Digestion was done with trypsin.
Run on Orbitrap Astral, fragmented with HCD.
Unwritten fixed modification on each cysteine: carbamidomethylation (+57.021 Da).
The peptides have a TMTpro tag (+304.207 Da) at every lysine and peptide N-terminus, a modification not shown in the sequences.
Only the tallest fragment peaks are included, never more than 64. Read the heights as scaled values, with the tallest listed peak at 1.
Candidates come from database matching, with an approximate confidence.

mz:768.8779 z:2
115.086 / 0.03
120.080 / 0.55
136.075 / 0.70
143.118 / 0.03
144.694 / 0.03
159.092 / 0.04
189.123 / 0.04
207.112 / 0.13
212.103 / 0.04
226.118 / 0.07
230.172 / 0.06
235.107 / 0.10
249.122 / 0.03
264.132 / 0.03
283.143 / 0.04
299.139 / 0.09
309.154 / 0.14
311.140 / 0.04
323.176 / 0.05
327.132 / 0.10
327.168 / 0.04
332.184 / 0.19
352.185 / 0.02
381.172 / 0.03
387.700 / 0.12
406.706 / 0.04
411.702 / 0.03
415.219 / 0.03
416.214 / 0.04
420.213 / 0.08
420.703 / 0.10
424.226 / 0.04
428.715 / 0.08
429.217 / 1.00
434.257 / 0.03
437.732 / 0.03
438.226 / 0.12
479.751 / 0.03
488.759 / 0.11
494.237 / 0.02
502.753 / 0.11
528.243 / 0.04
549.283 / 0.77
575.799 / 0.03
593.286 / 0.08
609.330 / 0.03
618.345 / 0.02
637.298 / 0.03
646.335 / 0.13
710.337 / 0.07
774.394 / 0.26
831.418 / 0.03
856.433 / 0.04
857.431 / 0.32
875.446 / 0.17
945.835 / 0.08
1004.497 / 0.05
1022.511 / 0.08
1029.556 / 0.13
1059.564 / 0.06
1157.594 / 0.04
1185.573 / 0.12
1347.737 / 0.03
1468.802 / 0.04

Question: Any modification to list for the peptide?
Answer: Negative.

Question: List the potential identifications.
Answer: EDPQTFYYAV
P(correct): 99%

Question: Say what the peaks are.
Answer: b2 (549.283), imm(Y) (136.075), imm(F) (120.080), b5-H2O (857.431), b4 (774.394), b5 (875.446), internal PQT-H2O (309.154), b3 (646.335), internal YA-CO (207.112), b7 (1185.573), internal YA (235.107), internal YY (327.132), internal YY-CO (299.139), b6 (1022.511), internal PQ (226.118), b6-H2O (1004.497), internal PQT (327.168), y2 (189.123), internal FY (311.140), internal FY-CO (283.143), internal PQTFY (637.298), b1 (434.257), internal TF (249.122), y3 (352.185), a3 (618.345)

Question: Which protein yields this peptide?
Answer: Serotransferrin (TF, P02787), residues 108 to 117.

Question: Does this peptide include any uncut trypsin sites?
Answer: No, none.